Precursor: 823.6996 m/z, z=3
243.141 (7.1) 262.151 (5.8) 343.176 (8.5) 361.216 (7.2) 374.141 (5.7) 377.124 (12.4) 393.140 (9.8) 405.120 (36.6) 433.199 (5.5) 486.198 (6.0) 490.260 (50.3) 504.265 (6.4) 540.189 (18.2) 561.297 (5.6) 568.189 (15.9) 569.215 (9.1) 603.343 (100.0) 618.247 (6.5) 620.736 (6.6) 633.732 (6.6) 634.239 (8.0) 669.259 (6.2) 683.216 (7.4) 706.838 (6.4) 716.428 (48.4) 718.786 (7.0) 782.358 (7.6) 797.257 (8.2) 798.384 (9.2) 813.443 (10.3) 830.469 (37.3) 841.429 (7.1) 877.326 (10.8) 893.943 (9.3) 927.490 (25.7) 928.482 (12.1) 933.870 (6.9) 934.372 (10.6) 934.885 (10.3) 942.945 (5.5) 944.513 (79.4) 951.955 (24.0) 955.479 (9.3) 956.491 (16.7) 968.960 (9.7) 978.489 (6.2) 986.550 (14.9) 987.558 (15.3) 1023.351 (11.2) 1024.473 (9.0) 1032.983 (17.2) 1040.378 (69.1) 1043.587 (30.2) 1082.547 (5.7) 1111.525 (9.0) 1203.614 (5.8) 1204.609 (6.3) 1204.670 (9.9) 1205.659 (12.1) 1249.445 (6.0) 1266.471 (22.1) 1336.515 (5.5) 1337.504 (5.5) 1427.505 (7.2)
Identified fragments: 262.151 -> y2 | 361.216 -> y3 | 490.260 -> y4 | 603.343 -> y5 | 716.428 -> y6 | 830.469 -> y7 | 944.513 -> y8 | 1043.587 -> y9 | 1203.614 -> y10 | 893.943 -> y15²⁺ | 1032.983 -> y17²⁺ | 405.120 -> b3 | 568.189 -> b4 | 683.216 -> b5 | 797.257 -> b6 | 1040.378 -> b8 | 569.215 -> b9²⁺ | 1266.471 -> b10 | 633.732 -> b10²⁺ | 877.326 -> b14²⁺ | 933.870 -> b15²⁺ | 813.443 -> y7-NH3 | 927.490 -> y8-NH3 | 706.838 -> y12-NH3²⁺ | 942.945 -> y16-NH3²⁺ | 1024.473 -> y17-NH3²⁺ | 1023.351 -> b8-NH3 | 1249.445 -> b10-NH3 | 377.124 -> a3 | 540.189 -> a4 | 393.140 -> internal YDN | 486.198 -> internal PEC[+57.0215]V | 634.239 -> b10²⁺ isotope | 934.372 -> b15²⁺ isotope | 1204.609 -> y10 isotope
Sequences that fit: {"C[+57.0215]N[-17.0265]FYDNKDPEC[+57.0215]VNNLLEVSR": "75%", "other": "25%"}
Observed mass: 2468.077 Da

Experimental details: The sample is from Mus musculus. Conditions of this sample: material: spleen macrophages; health: beta-thalassemia; genotype: Hbbth3/+ (heterozygous beta1/beta2 globin deletion). Proteins were cut into peptides with trypsin. Instrument for these spectra: timsTOF Pro 2.